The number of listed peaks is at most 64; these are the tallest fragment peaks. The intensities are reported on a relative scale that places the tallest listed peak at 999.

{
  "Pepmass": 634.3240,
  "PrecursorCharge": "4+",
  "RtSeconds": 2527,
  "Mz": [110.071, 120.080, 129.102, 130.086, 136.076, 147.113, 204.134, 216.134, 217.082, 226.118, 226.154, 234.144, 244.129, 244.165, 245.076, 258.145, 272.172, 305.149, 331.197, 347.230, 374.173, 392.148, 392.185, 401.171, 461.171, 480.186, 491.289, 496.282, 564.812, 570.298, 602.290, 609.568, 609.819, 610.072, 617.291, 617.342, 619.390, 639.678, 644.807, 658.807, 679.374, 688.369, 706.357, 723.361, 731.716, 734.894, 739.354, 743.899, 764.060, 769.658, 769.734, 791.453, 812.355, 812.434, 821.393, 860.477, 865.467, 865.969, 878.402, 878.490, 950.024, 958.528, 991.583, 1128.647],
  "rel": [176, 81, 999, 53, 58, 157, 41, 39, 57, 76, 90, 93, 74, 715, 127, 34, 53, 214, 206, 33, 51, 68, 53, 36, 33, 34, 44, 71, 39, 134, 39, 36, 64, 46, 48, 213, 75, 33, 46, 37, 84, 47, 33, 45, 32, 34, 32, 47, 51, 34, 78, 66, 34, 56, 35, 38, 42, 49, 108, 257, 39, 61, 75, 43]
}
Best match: VKDEFSVDKEASAHISGDKSGLSK (90%)
Formula: C108H176N30O40 | Monoisotopic mass: 2533.2660 Da | Cleavages seen: 10 of 23 | From protein: Microtubule-associated protein 2 (MAP2, P11137) | Position in protein: 925-948 | Neutral mass: 2533.267 Da
Assigned peaks: {"110.071": "Imm-H", "120.080": "Imm-F", "129.102": "y1-H2O", "130.086": "y1-NH3", "147.113": "y1", "216.134": "y2-H2O", "234.144": "y2", "347.230": "y3", "491.289": "y5", "496.282": "y10^2", "564.812": "y11^2", "602.290": "b5-NH3", "619.390": "y6", "679.374": "y14^2", "688.369": "y20^3", "706.357": "b6"}

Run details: Taxon: Homo sapiens. Conditions of this sample: clinical group: histologically normal; time: adult; material: frontal cortex; extract: basic reversed-phase peptide fractionation; method: basic reversed-phase fractionation, LTQ Orbitrap Elite; fraction: 24. The proteins were cleaved with trypsin. Acquired with HCD fragmentation.